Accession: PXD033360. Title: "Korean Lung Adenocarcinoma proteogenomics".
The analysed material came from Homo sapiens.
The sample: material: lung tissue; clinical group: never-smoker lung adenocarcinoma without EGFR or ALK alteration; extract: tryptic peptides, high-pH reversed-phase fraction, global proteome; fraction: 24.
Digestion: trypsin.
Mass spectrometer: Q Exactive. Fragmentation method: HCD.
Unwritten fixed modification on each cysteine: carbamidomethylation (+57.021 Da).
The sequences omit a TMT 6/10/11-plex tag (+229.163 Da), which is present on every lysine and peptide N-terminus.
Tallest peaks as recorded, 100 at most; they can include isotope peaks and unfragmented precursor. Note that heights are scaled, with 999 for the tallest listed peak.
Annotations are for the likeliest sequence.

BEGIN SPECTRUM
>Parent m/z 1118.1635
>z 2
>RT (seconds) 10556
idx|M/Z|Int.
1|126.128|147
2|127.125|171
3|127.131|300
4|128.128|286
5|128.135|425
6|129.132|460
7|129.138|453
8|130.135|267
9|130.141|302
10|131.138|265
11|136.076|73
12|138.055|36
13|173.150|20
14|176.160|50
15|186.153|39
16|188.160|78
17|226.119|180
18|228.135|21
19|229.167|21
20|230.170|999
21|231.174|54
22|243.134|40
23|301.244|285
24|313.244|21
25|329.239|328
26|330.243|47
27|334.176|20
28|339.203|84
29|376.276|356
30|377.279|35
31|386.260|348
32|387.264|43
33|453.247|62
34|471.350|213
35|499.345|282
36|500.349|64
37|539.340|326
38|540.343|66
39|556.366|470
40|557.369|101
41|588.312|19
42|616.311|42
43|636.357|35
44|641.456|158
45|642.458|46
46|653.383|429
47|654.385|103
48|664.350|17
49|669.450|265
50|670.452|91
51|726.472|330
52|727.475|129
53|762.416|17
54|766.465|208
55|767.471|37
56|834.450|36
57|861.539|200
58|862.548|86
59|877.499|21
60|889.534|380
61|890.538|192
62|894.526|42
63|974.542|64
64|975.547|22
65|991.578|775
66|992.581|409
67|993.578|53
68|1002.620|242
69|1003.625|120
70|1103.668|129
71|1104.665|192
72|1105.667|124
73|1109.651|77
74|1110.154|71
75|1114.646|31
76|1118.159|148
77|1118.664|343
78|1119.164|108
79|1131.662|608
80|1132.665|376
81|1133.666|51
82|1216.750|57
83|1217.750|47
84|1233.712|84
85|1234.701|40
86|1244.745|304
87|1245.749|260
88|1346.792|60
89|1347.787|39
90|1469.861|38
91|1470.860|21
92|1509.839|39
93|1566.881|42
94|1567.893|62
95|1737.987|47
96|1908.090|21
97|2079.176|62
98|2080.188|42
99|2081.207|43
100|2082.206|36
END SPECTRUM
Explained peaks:
y(1) 376.276
y(2) 539.340
y(3) 653.383
y(4) 766.465
y(5) 894.526
y(6) 991.578
y(7) 1104.665
y(8) 1233.712
y(9) 1346.792
y(11) 1566.881
b(1) 329.239
b(2) 386.260
b(3) 499.345
b(4) 556.366
b(5) 669.450
b(6) 726.472
b(7) 889.534
b(8) 1002.620
b(9) 1131.662
b(10) 1244.745
b(12) 1469.861
y(3)-NH3 636.357
y(5)-NH3 877.499
a(1) 301.244
a(3) 471.350
a(5) 641.456
a(7) 861.539
a(9) 1103.668
a(10) 1216.750
precursor-NH3^2 1109.651
precursor^2 1118.159
PQ internal 226.119
IN internal 228.135
LE internal 243.134
LGY internal 334.176
LPQ internal 339.203
PQIN internal 453.247
PQINY internal 616.311
imm Y 136.076
intact tag 230.170
reporter ion 126.128
reporter ion 127.125
reporter ion 127.131
reporter ion 128.128
reporter ion 128.135
reporter ion 129.132
reporter ion 129.138
reporter ion 130.135
reporter ion 130.141
reporter ion 131.138
intact tag iso1 231.174
b(1) iso1 330.243
y(1) iso1 377.279
b(2) iso1 387.264
b(3) iso1 500.349
y(2) iso1 540.343
b(4) iso1 557.369
a(5) iso1 642.458
y(3) iso1 654.385
b(5) iso1 670.452
b(6) iso1 727.475
y(4) iso1 767.471
a(7) iso1 862.548
b(7) iso1 890.538
y(6) iso1 992.581
y(6) iso2 993.578
b(8) iso1 1003.625
y(7) iso1 1105.667
precursor-NH3^2 iso1 1110.154
precursor^2 iso1 1118.664
precursor^2 iso2 1119.164
b(9) iso1 1132.665
b(9) iso2 1133.666
a(10) iso1 1217.750
b(10) iso1 1245.749
y(9) iso1 1347.787
b(12) iso1 1470.860
y(11) iso1 1567.893
Peptide matches:
  VGLGLGYLELPQINYK [99%]
Monoisotopic mass: 2234.3080 Da
Mass error: +2.0 ppm
Source protein: Protein flightless-1 homolog (FLII, Q13045)
Location: 731-746
Organism: Homo sapiens
Residues whose order the peaks leave open: none